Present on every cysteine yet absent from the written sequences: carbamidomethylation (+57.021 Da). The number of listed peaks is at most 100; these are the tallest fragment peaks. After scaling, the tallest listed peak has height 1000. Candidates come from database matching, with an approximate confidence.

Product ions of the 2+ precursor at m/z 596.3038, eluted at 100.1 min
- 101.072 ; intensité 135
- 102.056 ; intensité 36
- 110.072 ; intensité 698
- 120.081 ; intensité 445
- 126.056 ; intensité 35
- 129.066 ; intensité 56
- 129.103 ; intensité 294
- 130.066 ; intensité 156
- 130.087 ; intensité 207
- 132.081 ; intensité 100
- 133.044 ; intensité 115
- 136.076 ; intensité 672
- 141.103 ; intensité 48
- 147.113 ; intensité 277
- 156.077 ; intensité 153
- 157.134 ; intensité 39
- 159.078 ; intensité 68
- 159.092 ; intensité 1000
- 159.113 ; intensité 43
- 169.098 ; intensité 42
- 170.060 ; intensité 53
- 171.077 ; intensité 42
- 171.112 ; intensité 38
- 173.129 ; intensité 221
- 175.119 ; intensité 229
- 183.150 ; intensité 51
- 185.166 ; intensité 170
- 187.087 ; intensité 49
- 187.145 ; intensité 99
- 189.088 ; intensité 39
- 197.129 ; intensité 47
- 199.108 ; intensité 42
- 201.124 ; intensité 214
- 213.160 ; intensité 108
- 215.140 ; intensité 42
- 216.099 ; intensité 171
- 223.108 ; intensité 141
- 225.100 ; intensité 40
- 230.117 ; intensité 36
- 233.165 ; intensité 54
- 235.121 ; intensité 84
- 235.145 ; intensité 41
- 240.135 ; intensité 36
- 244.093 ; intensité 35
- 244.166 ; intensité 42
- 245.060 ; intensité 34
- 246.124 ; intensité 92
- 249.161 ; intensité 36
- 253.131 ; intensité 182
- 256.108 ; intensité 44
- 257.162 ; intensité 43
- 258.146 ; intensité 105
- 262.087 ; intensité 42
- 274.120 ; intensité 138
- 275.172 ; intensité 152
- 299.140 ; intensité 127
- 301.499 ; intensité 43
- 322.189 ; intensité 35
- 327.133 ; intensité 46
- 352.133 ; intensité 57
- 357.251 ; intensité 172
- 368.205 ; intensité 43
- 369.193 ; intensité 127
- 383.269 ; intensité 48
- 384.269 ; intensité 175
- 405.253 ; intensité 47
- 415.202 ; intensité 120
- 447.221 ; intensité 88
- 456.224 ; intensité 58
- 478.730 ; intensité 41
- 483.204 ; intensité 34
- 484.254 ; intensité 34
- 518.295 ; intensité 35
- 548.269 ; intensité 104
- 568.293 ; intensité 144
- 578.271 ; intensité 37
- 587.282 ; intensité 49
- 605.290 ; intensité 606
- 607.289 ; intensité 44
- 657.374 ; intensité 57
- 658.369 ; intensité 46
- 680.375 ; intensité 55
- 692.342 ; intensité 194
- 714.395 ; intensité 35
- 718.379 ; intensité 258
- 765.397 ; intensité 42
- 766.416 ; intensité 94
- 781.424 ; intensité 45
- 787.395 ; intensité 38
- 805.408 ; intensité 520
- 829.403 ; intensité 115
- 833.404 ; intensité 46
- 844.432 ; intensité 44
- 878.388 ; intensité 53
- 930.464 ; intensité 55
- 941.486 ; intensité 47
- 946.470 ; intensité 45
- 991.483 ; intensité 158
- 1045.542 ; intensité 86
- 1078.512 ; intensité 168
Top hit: LSWSLGTGDQK (almost certain, 99%)
Modified residues: none
Formula: C52H82N14O18
Monoisotopic mass: 1190.5932 Da
Mass error: -0.1 ppm
Matched intensity: 41%
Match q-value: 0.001
From protein: tRNA splicing endonuclease subunit 54 (TSEN54, A0A8V1AEY4)
Location: 261-271
Taxon: Gallus gallus
Neutral mass: 1190.593 Da
Labelled peaks: 101.072: imm Q, 129.103: y1-H2O, 130.087: y1-NH3, 147.113: y1, 159.092: imm W, 173.129: a2, 201.124: b2, 216.099: internal GTG, 257.162: y2-H2O, 258.146: y2-NH3, 275.172: y2, 369.193: b3-H2O, 447.221: y4, 456.224: b4-H2O, 548.269: y5, 587.282: y6-H2O, 605.290: y6, 718.379: y7, 787.395: y8-H2O, 805.408: y8, 991.483: y9, 1078.512: y10

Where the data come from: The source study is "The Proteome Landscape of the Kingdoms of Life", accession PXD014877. Sample details: organism: Gallus gallus; fraction: high-pH fraction 7. Proteolysis: trypsin. The spectra come from Q Exactive, and fragmentation was by HCD.